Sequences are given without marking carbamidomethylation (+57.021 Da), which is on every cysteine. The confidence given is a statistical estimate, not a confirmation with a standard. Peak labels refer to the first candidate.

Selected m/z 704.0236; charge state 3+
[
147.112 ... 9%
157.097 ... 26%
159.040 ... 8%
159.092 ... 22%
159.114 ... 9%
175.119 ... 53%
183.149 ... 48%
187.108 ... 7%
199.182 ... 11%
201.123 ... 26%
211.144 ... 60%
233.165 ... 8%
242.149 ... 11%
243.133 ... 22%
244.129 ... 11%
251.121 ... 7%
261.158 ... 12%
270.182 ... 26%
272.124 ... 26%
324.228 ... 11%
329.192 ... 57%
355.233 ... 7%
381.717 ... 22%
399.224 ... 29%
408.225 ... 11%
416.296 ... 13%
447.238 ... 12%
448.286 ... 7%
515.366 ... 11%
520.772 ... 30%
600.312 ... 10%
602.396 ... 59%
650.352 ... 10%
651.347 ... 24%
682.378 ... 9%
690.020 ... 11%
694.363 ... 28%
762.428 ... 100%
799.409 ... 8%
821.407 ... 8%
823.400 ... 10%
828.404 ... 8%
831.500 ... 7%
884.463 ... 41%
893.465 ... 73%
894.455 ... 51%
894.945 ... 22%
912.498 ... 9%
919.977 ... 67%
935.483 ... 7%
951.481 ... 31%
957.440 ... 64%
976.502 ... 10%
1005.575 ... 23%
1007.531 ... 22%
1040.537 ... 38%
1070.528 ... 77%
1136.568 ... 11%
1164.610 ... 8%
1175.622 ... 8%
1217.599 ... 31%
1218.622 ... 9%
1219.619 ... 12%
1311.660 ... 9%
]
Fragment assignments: 175.12 y1+, 416.30 y3+, 515.37 y4+, 602.40 y5+, 762.43 y6+, 381.72 y6++, 893.47 y7+, 447.24 y7++, 1040.54 y8+, 520.77 y8++, 884.46 y14++, 919.98 y15++, 651.35 y16+++, 159.04 b1+, 272.12 b2+, 600.31 b5+, 828.40 b7+, 957.44 b8+, 1070.53 b9+, 1217.60 b10+, 244.13 a2+, 159.11 internal-SV-CO, 187.11 internal-SV, 233.17 internal-LF-CO, 243.13 internal-EL, 261.16 internal-LF, 329.19 internal-ATR
Peptide: [+43.0058]-DLATRPMELFMCSVLKR, probability 0.85 or another sequence or form, probability 0.15
Chemical formula: C90H152N26O26S3 | Calculated monoisotopic mass: 2109.0533 Da | Intensity explained: 58% | Backbone bonds with an ion: 13 of 16 | Source protein: small monomeric GTPase (NEMVEDRAFT_v1g234402, A7RS05) | Species: Nematostella vectensis

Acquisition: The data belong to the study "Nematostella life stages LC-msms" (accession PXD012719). Source species: Nematostella vectensis. The protease used was trypsin. The peptide ions were fragmented by HCD; the mass spectrometer was Q Exactive.